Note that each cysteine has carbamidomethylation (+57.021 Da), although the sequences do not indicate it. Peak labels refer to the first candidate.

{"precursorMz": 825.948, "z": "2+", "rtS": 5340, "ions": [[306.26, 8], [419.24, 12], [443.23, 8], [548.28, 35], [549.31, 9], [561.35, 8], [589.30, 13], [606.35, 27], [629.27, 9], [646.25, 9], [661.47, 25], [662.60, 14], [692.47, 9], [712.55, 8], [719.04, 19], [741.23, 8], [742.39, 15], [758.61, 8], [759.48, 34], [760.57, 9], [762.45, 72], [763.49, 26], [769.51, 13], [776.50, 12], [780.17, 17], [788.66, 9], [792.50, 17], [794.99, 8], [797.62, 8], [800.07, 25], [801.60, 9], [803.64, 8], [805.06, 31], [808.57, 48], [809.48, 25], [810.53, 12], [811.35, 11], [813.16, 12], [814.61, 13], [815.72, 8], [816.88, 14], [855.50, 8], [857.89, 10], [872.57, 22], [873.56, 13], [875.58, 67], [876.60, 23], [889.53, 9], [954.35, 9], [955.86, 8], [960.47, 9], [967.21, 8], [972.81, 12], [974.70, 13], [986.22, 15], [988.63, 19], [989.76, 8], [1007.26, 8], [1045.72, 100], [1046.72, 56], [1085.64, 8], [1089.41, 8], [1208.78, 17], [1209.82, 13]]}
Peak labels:
mz,ion
306.26,y_2
419.24,y_3
443.23,b_4
548.28,y_4
549.31,y_4 iso1
589.30,b_5-17
606.35,b_5
646.25,b_6-17
661.47,y_5
662.60,y_5 iso1
719.04,y_12(2+)
758.61,b_7-18
759.48,b_7-17
760.57,b_7-17 iso1
762.45,y_6
763.49,y_6 iso1
769.51,y_13(2+)
776.50,b_7
816.88,precursor-18(2+)
872.57,b_8-17
873.56,b_8-17 iso1
875.58,y_7
876.60,y_7 iso1
889.53,b_8
988.63,y_8
989.76,y_8 iso1
1045.72,y_9
1046.72,y_9 iso1
1085.64,b_10-18
1208.78,y_10
1209.82,y_10 iso1
Proposed peptides:
- ITNNYGLLTLEIMR, probability 99%
Modified residues: none; Formula: C73H123N19O22S; Explained intensity: 63%; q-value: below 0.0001; Source protein: Myomesin-3 (Myom3, A2ABU4); Species: Mus musculus; Measured neutral mass: 1649.881 Da

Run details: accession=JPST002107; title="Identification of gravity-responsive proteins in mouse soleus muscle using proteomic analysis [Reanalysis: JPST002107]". Source organism: Mus musculus. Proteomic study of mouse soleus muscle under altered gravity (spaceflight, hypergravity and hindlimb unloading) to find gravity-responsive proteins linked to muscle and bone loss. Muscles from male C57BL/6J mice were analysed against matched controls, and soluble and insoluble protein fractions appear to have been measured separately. Experimental condition: strain: C57BL/6J; material: soleus muscle; treatment: hindlimb unloading. The proteins underwent trypsin digestion. These spectra were measured on LTQ Orbitrap Elite. The fragment scans are low resolution (about ±0.5 m/z).